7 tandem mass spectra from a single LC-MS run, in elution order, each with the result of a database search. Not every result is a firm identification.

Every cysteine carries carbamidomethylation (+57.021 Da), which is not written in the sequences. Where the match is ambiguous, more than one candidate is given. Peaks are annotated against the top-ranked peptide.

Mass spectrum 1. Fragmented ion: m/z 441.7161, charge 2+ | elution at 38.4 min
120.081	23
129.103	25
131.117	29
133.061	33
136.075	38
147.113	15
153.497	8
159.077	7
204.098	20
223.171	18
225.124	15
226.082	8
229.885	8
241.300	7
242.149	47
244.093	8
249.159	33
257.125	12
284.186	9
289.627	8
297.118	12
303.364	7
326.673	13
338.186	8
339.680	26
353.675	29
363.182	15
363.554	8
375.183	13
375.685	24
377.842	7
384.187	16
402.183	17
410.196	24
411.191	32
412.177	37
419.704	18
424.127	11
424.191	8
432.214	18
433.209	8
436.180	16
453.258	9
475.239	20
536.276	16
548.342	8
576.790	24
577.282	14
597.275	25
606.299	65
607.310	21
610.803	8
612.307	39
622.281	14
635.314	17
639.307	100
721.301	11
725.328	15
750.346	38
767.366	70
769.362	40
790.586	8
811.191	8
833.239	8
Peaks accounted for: nothing assigned
Suggested sequence: none found
Measured neutral mass: 881.418 Da

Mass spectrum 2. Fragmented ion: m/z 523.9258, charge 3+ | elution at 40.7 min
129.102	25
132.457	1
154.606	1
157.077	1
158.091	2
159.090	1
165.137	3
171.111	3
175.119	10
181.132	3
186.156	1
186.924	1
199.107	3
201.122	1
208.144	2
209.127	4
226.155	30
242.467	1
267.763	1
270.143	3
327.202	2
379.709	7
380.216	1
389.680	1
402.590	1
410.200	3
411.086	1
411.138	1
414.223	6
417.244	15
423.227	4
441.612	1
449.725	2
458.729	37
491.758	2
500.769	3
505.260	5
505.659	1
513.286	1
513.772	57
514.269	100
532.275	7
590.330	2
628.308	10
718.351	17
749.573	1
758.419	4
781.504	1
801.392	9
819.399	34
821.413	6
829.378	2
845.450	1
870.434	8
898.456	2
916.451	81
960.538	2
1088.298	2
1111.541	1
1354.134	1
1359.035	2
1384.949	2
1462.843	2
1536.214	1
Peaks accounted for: nothing assigned
Suggested sequence: not identified
Measured neutral mass: 1568.756 Da
Several fragments fit a peptide of similar m/z: KPTWDLER, charge 2, m/z 522.78; its peaks: y1 175.12, b2 226.16, b3 327.20, y3 417.24, b4 513.29, y4 532.28, b5 628.31, y5 718.35, y6 819.40, b7 870.43, y7 916.45

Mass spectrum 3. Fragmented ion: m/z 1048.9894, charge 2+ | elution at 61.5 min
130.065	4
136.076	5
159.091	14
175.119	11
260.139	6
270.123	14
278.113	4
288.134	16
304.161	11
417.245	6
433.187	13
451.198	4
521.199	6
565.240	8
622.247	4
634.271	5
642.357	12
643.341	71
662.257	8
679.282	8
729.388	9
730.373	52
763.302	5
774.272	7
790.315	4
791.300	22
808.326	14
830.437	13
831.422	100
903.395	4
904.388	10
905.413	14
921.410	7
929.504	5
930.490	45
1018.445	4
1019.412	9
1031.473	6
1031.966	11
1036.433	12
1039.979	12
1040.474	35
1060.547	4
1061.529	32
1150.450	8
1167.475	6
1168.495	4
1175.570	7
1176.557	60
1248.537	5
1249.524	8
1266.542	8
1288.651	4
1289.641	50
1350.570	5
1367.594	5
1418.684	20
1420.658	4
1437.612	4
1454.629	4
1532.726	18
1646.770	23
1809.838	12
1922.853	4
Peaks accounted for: nothing assigned
Suggested sequence: none found
Measured neutral mass: 2095.964 Da

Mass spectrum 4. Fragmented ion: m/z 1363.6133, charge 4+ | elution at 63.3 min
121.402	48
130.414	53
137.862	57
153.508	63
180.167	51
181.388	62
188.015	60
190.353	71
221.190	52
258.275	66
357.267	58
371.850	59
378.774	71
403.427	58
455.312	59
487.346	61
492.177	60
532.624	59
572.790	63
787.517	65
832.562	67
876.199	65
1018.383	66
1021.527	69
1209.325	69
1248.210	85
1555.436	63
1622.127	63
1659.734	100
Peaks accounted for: nothing assigned
Suggested sequence: no confident match
Measured neutral mass: 5450.424 Da

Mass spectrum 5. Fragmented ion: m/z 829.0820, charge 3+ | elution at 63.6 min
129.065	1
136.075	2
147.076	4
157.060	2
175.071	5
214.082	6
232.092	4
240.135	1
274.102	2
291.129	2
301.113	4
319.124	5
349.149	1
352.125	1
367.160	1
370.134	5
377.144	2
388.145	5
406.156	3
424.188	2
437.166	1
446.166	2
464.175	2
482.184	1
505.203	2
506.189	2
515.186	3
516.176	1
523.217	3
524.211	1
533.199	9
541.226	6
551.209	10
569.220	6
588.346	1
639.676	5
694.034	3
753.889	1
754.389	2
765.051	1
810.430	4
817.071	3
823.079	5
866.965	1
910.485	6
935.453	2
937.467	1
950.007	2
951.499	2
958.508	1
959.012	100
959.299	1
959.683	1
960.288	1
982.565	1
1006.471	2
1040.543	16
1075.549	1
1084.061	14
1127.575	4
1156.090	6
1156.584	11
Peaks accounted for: nothing assigned
Suggested sequence: no confident match
Measured neutral mass: 2484.224 Da

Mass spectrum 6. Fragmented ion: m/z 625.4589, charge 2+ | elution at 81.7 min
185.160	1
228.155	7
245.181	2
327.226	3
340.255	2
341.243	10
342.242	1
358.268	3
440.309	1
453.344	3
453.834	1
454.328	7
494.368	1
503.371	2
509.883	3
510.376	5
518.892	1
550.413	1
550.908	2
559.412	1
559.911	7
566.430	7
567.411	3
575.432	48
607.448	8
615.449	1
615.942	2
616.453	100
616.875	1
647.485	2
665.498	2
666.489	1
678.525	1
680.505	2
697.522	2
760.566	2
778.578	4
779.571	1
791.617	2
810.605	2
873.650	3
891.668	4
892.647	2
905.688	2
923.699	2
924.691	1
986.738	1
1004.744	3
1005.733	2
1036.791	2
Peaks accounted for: nothing assigned
Suggested sequence: unassigned
Measured neutral mass: 1248.903 Da

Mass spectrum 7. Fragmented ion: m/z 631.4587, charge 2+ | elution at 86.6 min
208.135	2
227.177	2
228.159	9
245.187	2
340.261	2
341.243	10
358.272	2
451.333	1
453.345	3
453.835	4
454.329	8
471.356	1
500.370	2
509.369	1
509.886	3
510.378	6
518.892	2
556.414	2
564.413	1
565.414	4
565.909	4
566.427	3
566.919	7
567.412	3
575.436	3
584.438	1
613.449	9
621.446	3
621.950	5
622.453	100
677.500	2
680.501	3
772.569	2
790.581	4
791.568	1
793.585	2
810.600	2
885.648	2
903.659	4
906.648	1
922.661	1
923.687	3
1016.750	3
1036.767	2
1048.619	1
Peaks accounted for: nothing assigned
Suggested sequence: unidentified
Measured neutral mass: 1260.903 Da

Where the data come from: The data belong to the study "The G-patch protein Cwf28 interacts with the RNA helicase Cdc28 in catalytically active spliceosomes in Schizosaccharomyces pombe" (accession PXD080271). Origin (species): Schizosaccharomyces pombe. Conditions of this sample: strain: h- cwf28-TAP::KanMX4; genotype: Cwf28 C-terminally TAP-tagged; material: tandem affinity purification eluate from cells; treatment: bait: Cwf28-TAP; medium: YE + 5S, 32 °C; extract: tandem affinity purification, tryptic digest. Peptides were generated by digestion with trypsin. Setup: LTQ Orbitrap Elite, HCD.